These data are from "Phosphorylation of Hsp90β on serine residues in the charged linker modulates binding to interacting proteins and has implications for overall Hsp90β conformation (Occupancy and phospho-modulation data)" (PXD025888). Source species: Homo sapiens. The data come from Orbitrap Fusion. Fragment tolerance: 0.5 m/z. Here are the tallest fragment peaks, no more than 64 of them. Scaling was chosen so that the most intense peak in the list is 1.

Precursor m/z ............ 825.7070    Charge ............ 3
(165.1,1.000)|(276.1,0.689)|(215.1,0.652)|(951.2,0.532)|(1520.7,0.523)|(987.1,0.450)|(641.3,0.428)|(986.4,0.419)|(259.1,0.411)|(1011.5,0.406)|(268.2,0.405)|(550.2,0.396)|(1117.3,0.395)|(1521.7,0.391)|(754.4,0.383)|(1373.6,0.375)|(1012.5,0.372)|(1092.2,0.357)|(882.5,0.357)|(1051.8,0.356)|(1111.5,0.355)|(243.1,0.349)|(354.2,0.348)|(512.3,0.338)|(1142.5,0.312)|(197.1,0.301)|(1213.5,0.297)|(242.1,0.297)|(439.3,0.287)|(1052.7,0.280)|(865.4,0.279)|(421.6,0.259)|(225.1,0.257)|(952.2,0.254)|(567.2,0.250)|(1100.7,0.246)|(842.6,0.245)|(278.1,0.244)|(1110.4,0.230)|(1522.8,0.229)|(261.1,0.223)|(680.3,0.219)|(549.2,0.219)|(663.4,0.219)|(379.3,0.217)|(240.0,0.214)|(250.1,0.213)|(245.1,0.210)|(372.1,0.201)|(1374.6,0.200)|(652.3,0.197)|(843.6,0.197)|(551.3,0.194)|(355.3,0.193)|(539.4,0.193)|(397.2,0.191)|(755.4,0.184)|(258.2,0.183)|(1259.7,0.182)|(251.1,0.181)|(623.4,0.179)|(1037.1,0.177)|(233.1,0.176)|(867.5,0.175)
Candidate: FQQDDAHIFC(cam)AMEQIEDEIK(+8)
Estimated probability: 99%
Mods: carbamidomethylation on C10 and a heavy SILAC label on K20
Share of listed intensity explained: 35%
Protein's organism: Homo sapiens
Observed mass: 2474.099 Da
Residues the ladder does not order: F1-Q2, Q3-H7, I19-K20
Peaks accounted for: 276.1 (b2); 1520.7 (y12); 641.3 (y5); 259.1 (b2-NH3); 1011.5 (y8); 268.2 (y2); 1521.7 (y12 isotope); 754.4 (y6); 1373.6 (y11); 882.5 (y7); 512.3 (y4); 1142.5 (y9); 1213.5 (y10); 865.4 (y7-NH3); 421.6 (b7²⁺); 1100.7 (y18²⁺); 379.3 (y3-H2O); 1374.6 (y11 isotope); 397.2 (y3); 755.4 (y6 isotope)